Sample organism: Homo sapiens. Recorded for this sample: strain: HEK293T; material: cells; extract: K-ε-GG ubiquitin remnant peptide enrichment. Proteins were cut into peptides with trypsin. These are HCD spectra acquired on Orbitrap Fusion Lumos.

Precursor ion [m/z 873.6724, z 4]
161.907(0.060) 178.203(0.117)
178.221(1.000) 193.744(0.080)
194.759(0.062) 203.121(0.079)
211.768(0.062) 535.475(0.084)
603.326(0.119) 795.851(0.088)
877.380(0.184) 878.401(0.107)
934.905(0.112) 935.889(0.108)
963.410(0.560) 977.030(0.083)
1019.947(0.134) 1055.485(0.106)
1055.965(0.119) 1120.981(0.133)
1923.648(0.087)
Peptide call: ELAQQIQK[+114.0429]VVMALGDYMGASC[+57.0215]HAC[+57.0215]IGGTNVR (highly likely)
Modified residues: a diglycine remnant of ubiquitin on K8, carbamidomethylation on C21 and carbamidomethylation on C24
Chemical formula: C145H239N45O47S4
Monoisotopic mass: 3490.6578 Da
Precursor error: +0.8 ppm
Explained intensity: 41%
Species: Homo sapiens
Order not shown by the fragments: E1-V10, M17-I25, G26-R31
Peaks accounted for: 603.326: y6 | 795.851: y15^2 | 877.380: y16^2 | 934.905: y17^2 | 963.410: y18^2 | 1019.947: y19^2 | 1055.485: y20^2 | 1120.981: y21^2